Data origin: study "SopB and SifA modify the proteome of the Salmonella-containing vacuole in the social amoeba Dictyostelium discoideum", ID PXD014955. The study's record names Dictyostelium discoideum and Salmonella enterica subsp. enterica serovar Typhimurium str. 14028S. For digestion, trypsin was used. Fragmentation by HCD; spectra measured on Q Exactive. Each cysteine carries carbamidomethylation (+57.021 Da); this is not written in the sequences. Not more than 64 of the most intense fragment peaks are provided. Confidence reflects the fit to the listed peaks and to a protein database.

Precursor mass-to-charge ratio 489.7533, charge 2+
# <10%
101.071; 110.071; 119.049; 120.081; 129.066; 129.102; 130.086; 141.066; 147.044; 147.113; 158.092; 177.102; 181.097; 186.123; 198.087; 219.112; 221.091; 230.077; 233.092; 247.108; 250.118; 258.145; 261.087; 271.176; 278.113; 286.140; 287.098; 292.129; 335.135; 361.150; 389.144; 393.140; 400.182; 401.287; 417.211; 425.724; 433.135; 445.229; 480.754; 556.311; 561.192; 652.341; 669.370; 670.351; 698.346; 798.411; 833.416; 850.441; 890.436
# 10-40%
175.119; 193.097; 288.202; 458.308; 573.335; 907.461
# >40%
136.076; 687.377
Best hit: AGYNDGLIR (firm, 99%)
Mods: none
Chemical formula: C42H67N13O14
Explained intensity: 89%
Backbone bonds with an ion: 8 of 8
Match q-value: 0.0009
Protein match: Small ribosomal subunit protein RACK1 (gpbB, P46800)
Organism: Dictyostelium discoideum
Neutral mass: 977.492 Da
Termini: one end was not made by the enzyme
Order not shown by the fragments: none
Peaks accounted for: a2 101.07, b2 129.07, imm. Y 136.08, y1-NH3 158.09, y1 175.12, GY-CO internal 193.10, GY internal 221.09, ND internal 230.08, YN-CO internal 250.12, y2-NH3 271.18, YN internal 278.11, DGL internal 286.14, NDG internal 287.10, y2 288.20, b3 292.13, GYN internal 335.14, b4-NH3 389.14, YND internal 393.14, NDGL internal 400.18, y3 401.29, y7-NH3^2 417.21, y7^2 425.72, y8-H2O^2 445.23, y4 458.31, y5-NH3 556.31, b6-NH3 561.19, y5 573.34, y6-H2O 669.37, y6-NH3 670.35, y6 687.38, y7-NH3 833.42, y7 850.44, y8-NH3 890.44, y8 907.46